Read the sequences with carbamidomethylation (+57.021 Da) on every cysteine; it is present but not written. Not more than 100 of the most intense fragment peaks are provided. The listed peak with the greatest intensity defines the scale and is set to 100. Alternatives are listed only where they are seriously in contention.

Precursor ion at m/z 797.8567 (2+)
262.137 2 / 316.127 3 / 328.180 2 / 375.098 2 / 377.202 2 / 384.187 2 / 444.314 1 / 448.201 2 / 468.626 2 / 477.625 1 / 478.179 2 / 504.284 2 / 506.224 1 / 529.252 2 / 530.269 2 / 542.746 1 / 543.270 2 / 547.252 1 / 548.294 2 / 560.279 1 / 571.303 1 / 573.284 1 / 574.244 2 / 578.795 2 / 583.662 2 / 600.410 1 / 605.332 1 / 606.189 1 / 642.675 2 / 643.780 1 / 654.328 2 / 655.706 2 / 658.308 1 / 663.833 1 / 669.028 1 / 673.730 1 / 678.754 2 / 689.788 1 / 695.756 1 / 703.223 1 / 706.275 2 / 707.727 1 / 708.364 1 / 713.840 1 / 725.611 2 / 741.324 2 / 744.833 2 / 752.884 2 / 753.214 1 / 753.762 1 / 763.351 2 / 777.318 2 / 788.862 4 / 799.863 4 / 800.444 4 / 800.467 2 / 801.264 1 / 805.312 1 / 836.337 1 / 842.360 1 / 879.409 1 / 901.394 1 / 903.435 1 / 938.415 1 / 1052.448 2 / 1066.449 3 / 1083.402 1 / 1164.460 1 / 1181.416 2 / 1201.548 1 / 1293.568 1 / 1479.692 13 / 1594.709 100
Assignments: no ion series assigned
Peptide call: no confident match
Neutral mass: 1593.699 Da

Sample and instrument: Biological source: Caulobacter vibrioides NA1000. Sample details: strain: NA1000; medium: PYE. Digestion was done with trypsin. Measured on timsTOF Pro.